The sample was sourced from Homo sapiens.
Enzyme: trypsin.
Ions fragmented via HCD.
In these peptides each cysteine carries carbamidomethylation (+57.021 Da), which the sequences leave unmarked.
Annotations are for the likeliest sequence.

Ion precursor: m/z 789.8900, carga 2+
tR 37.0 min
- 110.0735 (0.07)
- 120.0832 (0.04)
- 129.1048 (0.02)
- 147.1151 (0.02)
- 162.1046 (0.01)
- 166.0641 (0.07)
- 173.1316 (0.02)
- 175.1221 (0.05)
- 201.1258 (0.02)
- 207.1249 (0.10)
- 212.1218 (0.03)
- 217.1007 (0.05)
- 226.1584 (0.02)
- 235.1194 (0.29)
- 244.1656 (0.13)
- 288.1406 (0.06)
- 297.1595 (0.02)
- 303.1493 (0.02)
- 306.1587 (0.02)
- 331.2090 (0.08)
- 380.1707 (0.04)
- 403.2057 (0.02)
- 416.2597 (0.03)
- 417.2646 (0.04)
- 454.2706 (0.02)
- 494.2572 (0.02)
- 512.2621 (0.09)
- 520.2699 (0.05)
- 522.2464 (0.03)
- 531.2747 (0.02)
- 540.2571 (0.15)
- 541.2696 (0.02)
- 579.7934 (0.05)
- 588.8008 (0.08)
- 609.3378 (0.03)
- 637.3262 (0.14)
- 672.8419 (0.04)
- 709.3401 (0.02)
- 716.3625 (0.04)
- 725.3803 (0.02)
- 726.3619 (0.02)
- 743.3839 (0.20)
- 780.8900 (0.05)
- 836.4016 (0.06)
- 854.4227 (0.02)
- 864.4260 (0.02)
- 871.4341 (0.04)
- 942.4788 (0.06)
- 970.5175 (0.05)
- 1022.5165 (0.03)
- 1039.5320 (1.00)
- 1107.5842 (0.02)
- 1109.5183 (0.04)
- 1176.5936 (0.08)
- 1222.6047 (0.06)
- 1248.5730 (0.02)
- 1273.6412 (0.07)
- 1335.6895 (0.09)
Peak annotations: y1 at 175.1221, y3 at 331.2090, y6 at 743.3839, y7 at 871.4341, y8 at 942.4788, y9 at 1039.5320, y9++ at 520.2699, y10 at 1176.5936, y10++ at 588.8008, y11 at 1273.6412, y11++ at 637.3262, y12++ at 672.8419, y13++ at 716.3625, b5 at 540.2571, b8 at 836.4016, b11 at 1248.5730, y6-H2O at 725.3803, y6-NH3 at 726.3619, y7-NH3 at 854.4227, y9-NH3 at 1022.5165, y10-H2O++ at 579.7934, b2-H2O at 217.1007, b5-H2O at 522.2464, a5 at 512.2621, precursor-H2O++ at 780.8900, int(PH-CO) at 207.1249, int(PH) at 235.1194, int(APH) at 306.1587, int(APHP) at 403.2057, Imm-H at 110.0735, Imm-F at 120.0832
Candidate peptides:
- FSAPHPAQPWEGVR | high
Chemical formula: C73H103N21O19 | Matched intensity: 77% | Neutral mass: 1577.765 Da